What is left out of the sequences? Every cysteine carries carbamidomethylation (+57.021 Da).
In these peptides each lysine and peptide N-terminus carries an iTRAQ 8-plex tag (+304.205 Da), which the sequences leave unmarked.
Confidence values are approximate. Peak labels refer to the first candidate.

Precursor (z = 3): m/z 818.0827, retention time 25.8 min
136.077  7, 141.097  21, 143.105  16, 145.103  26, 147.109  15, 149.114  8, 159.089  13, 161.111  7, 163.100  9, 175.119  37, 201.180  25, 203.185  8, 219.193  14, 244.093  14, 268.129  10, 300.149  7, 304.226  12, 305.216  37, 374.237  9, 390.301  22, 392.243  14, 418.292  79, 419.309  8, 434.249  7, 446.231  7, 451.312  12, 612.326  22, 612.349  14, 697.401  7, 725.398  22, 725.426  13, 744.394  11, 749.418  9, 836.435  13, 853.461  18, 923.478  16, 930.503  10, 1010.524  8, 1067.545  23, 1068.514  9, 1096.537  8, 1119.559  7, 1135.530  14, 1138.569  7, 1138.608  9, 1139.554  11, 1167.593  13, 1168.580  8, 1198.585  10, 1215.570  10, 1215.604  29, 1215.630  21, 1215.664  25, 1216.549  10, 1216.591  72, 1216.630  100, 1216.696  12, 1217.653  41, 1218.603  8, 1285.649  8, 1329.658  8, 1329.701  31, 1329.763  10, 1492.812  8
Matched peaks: 175.119: y1 +R | 749.418: y7 | 836.435: y8 +S | 923.478: y9 +S | 1010.524: y10 +S | 1067.545: y11 +G | 1138.569: y12 +A | 1285.649: y13 +F | 392.243: b1 +S | 612.326: b3 +YG | 725.426: b4 +L | 853.461: b5 +Q | 1096.537: b7 +QD | 1167.593: b8 +A | 136.077: immonium Y
Best hit: SYGLQQDAFAGSSSSSSSLLR - 99%
Formula: C97[13C]7H166N29[15N]O38
Monoisotopic mass: 2451.2185 Da
Error: +3.2 ppm
Bonds covered: 13 of 20
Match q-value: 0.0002
Precursor neutral mass: 2451.226 Da

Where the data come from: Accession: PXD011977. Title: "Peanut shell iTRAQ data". The analysed material came from Arachis hypogaea. Conditions of this sample: run type: fraction series; material: shell; extract: high-pH reversed-phase peptide fraction; itraq channels: mixed treatment conditions. Proteolysis was carried out with trypsin. Tandem mass spectra were obtained on TripleTOF 5600.